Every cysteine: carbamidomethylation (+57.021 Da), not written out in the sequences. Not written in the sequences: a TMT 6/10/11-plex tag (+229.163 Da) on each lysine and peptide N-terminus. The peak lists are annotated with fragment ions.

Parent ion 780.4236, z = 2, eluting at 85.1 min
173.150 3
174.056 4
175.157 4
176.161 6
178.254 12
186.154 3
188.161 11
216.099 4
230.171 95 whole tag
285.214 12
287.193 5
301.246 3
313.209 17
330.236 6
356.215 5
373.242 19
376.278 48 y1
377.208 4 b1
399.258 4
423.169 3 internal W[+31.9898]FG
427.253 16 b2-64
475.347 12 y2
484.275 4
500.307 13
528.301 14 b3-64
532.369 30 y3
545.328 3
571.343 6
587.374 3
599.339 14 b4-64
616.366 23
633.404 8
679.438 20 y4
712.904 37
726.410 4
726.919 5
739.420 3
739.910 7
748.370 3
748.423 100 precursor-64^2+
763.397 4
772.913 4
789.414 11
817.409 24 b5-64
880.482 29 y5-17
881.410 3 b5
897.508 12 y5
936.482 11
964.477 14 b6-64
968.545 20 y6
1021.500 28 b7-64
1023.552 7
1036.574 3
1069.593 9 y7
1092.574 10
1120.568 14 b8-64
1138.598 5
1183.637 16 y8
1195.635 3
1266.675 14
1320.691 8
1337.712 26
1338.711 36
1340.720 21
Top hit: M[+15.9949]NTAW[+31.9898]FGVK, good, 90%
Modifications: oxidation on M1 and dioxidation on W5 | Elemental formula: C65[13C]8H112N14[15N]2O19S | Calculated mass: 1558.8219 Da | Bonds covered: 8 of 8 | From protein: Multifunctional fusion protein (secD, B8FQU8) | Position in protein: 398-406 | Measured neutral mass: 1558.833 Da | Residues the ladder does not order: none

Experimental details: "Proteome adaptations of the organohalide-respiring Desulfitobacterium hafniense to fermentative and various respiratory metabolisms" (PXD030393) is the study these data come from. This sample is of Desulfitobacterium hafniense DCB-2 origin. Sample conditions: strain: DCB-2; material: cells; extract: OFF-Gel peptide fraction; fraction: 12. Enzymatic digestion was performed using trypsin. The instrument was Orbitrap Fusion Lumos, and the fragmentation method was HCD.